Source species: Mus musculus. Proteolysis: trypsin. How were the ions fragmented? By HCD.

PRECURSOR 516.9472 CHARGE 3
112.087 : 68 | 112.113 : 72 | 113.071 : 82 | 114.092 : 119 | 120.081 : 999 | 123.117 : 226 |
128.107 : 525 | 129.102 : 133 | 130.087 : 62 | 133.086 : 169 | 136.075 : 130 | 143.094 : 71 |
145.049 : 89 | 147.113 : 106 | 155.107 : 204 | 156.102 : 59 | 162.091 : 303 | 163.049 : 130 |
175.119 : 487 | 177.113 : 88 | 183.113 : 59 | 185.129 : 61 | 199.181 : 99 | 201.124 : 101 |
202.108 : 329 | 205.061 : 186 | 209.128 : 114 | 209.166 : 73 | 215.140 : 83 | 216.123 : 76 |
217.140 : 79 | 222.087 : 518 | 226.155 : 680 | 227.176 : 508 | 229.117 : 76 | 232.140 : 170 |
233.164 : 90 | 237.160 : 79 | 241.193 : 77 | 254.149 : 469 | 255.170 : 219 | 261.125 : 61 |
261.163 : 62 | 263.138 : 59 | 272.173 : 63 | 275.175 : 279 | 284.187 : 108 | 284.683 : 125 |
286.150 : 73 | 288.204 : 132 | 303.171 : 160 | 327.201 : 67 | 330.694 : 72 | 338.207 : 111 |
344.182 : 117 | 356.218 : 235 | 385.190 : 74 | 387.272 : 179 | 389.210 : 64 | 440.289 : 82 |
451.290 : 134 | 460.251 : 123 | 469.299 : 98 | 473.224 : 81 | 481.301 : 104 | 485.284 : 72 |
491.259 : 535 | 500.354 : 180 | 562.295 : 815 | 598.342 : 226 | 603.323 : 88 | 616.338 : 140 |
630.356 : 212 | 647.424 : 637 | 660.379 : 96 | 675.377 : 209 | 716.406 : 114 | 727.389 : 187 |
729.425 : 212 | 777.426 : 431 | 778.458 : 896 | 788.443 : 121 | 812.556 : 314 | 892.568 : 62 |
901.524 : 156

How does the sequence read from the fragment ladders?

The neutral mass calculated from the precursor m/z 516.9472 and charge 3+ is 1547.820 Da.

y ions: C-terminus first, starting mass water plus a proton (19.018):
y1 175.119: +156.101 = R
y 491.259: +316.140 = possibly C(+57.02) + R
y 562.295: +71.036 = A
y 675.377: +113.082 = L/I
Delta mass, final y ion to intact peptide (MH+): 873.45 = unidentified residues

b series, N-terminal residue first, counted from a proton (1.007):
b1 156.102: +155.095 = L/I with the terminal +42.01
b2 255.170: +99.068 = V
b3 356.218: +101.048 = T
b4 469.299: +113.081 = L/I
b5 598.342: +129.043 = E
b6 727.389: +129.047 = E

The complement of y 675.377 lies 147.07 from b 727.389: F

Putting the steps together: (+42.01)-LVTLEEFLA[316.140]R. This is not a full sequence. Any L could be I.

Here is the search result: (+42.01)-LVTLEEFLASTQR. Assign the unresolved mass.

Gap 316.140 -> STQ (316.138)
The whole peptide comes to 1547.820 Da, against 1547.820 measured.

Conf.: fairly high, 90%
Annotation: y1 = 175.119 | y4 = 491.259 | y5 = 562.295 | y6 = 675.377 | b1 = 156.102 | b2 = 255.170 | b3 = 356.218 | b4 = 469.299 | b5 = 598.342 | b6 = 727.389 | y2-17 = 286.150 | b2-18 = 237.160 | b3-18 = 338.207 | b4-18 = 451.290 | a1 = 128.107 | a2 = 227.176 | TLE internal = 344.182 | TLEE internal = 473.224 | Imm-R-17 = 112.087 | Imm-F = 120.081